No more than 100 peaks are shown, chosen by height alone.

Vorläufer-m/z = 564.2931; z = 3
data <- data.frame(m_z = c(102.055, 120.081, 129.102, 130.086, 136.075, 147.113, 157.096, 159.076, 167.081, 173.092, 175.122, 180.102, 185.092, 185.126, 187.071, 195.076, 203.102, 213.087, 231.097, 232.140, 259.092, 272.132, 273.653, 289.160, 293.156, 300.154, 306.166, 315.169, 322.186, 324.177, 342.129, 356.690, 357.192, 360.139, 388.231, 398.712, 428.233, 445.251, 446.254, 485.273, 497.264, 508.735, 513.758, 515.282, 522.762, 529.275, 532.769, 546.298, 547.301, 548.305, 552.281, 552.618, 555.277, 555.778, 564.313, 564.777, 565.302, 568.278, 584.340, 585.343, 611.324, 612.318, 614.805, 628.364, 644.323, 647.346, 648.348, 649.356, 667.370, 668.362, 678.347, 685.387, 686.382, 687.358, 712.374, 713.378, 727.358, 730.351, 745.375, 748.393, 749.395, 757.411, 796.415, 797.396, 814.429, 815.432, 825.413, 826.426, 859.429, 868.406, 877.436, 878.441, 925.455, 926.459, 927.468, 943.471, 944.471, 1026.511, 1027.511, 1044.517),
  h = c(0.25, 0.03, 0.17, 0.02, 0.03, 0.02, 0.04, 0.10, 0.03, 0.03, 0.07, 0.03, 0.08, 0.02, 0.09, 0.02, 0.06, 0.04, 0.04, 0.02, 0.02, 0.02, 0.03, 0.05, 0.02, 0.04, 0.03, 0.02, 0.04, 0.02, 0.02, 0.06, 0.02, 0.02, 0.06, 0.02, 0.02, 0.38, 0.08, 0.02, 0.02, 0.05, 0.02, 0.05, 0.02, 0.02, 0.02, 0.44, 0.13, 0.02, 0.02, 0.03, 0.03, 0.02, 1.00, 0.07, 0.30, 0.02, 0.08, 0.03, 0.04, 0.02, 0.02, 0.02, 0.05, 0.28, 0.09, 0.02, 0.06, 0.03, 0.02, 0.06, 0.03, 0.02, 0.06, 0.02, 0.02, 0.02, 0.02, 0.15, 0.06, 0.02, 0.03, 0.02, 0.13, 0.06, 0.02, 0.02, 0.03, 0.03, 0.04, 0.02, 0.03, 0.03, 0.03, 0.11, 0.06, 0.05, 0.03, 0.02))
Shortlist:
#1 DAIKGVTEETTTGVNR	0.99
Modified residues: none | Chemical formula: C69H119N21O28 | Matched intensity: 61% | Cleavages seen: 12 of 15 | Residues the ladder does not order: D1-A2, K4-G5, N15-R16
Assignments: 289.160 is y2, 388.231 is y3, 445.251 is y4, 546.298 is y5, 273.653 is y5^2+, 647.346 is y6, 324.177 is y6^2+, 748.393 is y7, 877.436 is y8, 187.071 is b2, 300.154 is b3, 485.273 is b5, 584.340 is b6, 685.387 is b7, 814.429 is b8, 943.471 is b9, 1044.517 is b10, 522.762 is b10^2+, 272.132 is y2-NH3, 529.275 is y5-NH3, 315.169 is y6-H2O^2+, 859.429 is y8-H2O, 687.358 is y13-H2O^2+, 667.370 is b7-H2O, 668.362 is b7-NH3, 796.415 is b8-H2O, 797.396 is b8-NH3, 398.712 is b8-H2O^2+, 925.455 is b9-H2O, 1026.511 is b10-H2O, 513.758 is b10-H2O^2+, 614.805 is b12-H2O^2+, 159.076 is a2, 129.102 is internal-GV-CO, 157.096 is internal-GV, 185.092 is internal-TT-H2O, 185.126 is internal-AI, 203.102 is internal-TT, 213.087 is internal-TE-H2O, 231.097 is internal-TE, 259.092 is internal-EE, 342.129 is internal-TEE-H2O, 360.139 is internal-TEE, 102.055 is imm E, 446.254 is y4 iso1, 547.301 is y5 iso1, 548.305 is y5 iso2, 585.343 is b6 iso1, 648.348 is y6 iso1, 649.356 is y6 iso2, 749.395 is y7 iso1, 815.432 is b8 iso1, 878.441 is y8 iso1, 926.459 is b9-H2O iso1, 927.468 is b9-H2O iso2, 944.471 is b9 iso1, 1027.511 is b10-H2O iso1

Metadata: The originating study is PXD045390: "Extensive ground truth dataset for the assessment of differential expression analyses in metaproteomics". Cleaved with trypsin. Mass spectrometer: Orbitrap Exploris 480. Fragmentation method: HCD.